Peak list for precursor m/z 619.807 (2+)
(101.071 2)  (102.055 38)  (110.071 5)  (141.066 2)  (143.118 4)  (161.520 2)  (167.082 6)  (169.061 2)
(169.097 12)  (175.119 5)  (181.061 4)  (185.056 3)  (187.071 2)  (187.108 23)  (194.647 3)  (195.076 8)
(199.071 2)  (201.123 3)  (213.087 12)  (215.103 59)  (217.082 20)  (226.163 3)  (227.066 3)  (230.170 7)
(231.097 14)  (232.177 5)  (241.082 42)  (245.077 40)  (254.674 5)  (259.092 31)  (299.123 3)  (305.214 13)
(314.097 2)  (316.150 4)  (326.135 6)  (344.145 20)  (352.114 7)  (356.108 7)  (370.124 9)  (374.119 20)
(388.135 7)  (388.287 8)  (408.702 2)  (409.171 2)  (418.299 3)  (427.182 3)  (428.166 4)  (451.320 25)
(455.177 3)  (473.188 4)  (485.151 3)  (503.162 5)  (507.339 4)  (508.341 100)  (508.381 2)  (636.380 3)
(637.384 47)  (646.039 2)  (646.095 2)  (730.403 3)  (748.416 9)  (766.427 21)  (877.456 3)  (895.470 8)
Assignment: VDEEEEGK(tmtpro)
Confidence: 99%
Alternative assignments: n/a
Modifications: a TMTpro tag on K8
Elemental formula: C45[13C]7H84N10[15N]2O22
Monoisotopic mass: 1237.5999 Da
Order not shown by the fragments: V1-D2
Assigned peaks: 508.341 [y2+]; 215.103 [b2+]; 637.384 [y3+]; 241.082 [internal EE-H2O]; 245.077 [internal DE]; 102.055 [Imm-E]; 259.092 [internal EE]; 451.320 [y1+]; 187.108 [a2+]; 766.427 [y4+]; 374.119 [internal DEE]; 344.145 [b3+]; 217.082 [internal DE-CO]; 231.097 [internal EE-CO]; 305.214 [tag ion]; 748.416 [y4-H2O+]; 370.124 [internal EEE-H2O]; 895.470 [y5+]; 388.135 [internal EEE]; 356.108 [internal DEE-H2O]; 326.135 [b3-H2O+]; 503.162 [internal DEEE]; 316.150 [a3+]; 473.188 [b4+]; 227.066 [internal DE-H2O]; 455.177 [b4-H2O+]; 877.456 [y5-H2O+]; 169.061 [internal EG-H2O]; 187.071 [internal EG]

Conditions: The sample comes from Homo sapiens. Experimental condition: strain: HEK293; material: cells; fraction: 8. The digest was prepared with trypsin. Instrument: Q Exactive (fragmentation by HCD).